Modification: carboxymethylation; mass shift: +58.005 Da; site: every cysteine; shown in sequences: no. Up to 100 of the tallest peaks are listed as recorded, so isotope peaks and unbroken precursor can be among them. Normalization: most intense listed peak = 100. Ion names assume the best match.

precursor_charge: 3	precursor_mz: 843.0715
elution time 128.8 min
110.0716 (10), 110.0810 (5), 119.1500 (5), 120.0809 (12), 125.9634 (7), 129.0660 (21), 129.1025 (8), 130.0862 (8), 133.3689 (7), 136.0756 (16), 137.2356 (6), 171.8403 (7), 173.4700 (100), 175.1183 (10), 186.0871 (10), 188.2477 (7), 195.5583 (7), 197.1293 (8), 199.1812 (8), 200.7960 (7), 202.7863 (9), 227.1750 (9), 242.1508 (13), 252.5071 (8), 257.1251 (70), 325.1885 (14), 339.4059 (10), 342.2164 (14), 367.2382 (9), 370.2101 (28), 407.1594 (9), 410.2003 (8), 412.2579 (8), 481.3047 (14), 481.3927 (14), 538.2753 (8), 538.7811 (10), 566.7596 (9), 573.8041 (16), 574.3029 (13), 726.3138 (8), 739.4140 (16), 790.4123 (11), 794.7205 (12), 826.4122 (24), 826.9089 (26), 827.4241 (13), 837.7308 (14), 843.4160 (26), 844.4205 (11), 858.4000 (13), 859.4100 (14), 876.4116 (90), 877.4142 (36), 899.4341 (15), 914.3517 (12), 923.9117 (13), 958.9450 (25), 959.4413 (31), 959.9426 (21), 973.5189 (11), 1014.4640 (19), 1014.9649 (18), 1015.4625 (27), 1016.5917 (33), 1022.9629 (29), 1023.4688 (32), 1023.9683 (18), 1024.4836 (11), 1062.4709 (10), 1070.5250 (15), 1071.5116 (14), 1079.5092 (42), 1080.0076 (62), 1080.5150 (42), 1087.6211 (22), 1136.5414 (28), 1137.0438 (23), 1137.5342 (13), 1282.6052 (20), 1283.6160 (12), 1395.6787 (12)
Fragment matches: 129.07 (b2) | 129.10 (y1-H2O) | 130.09 (y1-NH3) | 136.08 (imm(Y)) | 257.13 (b3) | 342.22 (a4) | 370.21 (b4) | 407.16 (int(YGAD)) | 412.26 (int(GQIL)) | 858.40 (y9-H2O) | 876.41 (y9) | 877.41 (y9 13C) | 958.95 (y19(2+)) | 959.44 (y19(2+) 13C) | 959.94 (y19(2+) 13C2) | 1014.46 (y20-NH3(2+)) | 1014.96 (y20-NH3(2+) 13C) | 1015.46 (y20-NH3(2+) 13C2) | 1022.96 (y20(2+)) | 1023.47 (y20(2+) 13C) | 1023.97 (y20(2+) 13C2) | 1062.47 (y11) | 1079.51 (y21(2+)) | 1080.01 (y21(2+) 13C) | 1080.52 (y21(2+) 13C2)
Top candidate: AGQILQAELLAVYGADPGTQDSSGK plus a calcium ion in place of two protons (+37.947 Da), site not determined [40%]
Observed mass: 2526.193 Da

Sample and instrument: Source species: Homo sapiens. Sample details: material: immortalized podocytes, streptavidin pulldown; treatment: BioID bait Rac1; genotype: nucleotide-free mutant. For digestion, trypsin was used. MS/MS acquired on Orbitrap Fusion.